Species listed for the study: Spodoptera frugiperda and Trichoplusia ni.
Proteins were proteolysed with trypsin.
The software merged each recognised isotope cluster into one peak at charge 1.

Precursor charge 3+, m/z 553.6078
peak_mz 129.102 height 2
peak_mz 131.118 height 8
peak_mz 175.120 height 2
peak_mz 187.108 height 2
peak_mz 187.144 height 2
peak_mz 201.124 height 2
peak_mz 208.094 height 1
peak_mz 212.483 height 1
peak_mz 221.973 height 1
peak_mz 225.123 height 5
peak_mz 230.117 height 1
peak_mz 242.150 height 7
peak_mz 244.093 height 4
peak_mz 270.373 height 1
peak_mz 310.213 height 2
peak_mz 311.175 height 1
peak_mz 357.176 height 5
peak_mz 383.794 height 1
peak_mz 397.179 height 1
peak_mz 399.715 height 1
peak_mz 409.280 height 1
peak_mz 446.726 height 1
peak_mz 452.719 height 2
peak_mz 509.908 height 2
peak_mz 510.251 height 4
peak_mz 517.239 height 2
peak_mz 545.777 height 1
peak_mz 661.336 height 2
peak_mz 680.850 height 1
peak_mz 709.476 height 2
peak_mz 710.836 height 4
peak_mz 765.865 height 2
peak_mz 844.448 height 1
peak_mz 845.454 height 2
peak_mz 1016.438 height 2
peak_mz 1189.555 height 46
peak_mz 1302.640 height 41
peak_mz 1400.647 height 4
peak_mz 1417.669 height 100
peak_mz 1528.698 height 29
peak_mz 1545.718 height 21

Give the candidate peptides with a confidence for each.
{"LQDIGVENSEENRR": "99%"}

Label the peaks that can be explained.
1417.669: y12
1189.555: y10
1302.640: y11
1528.698: y13-NH3
1545.718: y13
242.150: b2
225.123: b2-NH3
357.176: b3
244.093: int. QD
510.251: b5-NH3
1400.647: y12-NH3
1016.438: y8-NH3
175.120: y1
517.239: y8++
452.719: y7++

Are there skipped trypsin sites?
No cut occurred after R13, so the count is 1.

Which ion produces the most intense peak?
The peak at m/z 1417.669 comes from y12, that is, the last 12 residues (DIGVENSEENRR), charge 1+.

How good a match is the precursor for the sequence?
m/z calculated: 553.6079. Resulting error: -0.2 ppm.